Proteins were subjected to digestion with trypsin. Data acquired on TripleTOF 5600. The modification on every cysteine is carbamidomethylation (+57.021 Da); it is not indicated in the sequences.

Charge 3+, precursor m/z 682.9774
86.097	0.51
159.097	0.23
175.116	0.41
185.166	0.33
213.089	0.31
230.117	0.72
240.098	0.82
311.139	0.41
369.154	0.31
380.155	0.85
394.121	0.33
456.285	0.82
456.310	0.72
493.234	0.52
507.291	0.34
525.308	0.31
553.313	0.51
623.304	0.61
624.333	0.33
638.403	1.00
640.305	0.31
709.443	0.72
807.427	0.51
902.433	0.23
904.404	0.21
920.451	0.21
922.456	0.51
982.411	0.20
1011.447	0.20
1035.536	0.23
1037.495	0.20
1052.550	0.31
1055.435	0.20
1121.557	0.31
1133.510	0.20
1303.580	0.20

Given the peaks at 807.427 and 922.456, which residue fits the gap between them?
For a gap of 115.029, the match is aspartate (D), with residue mass 115.027.

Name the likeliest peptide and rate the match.
[Gln->pyro-Glu]-QQASLEEQNNDALS[Phospho]PAIR, 0.99

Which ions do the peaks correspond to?
86.097 → imm(L/I)
175.116 → y1
240.098 → b2
311.139 → b3
380.155 → b4-18
456.285 → y4
493.234 → b5-18
525.308 → y5-98
623.304 → y5
638.403 → y6-98
640.305 → b6
709.443 → y7-98
807.427 → y7
904.404 → y16^2
922.456 → y8
1011.447 → b9
1052.550 → y10-98
1133.510 → y10-17

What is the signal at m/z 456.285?
For m/z 456.285, the assignment is y4: the last 4 residues (PAIR), charge 1+.

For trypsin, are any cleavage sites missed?
None present.

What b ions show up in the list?
b2, b3, b6 and b9.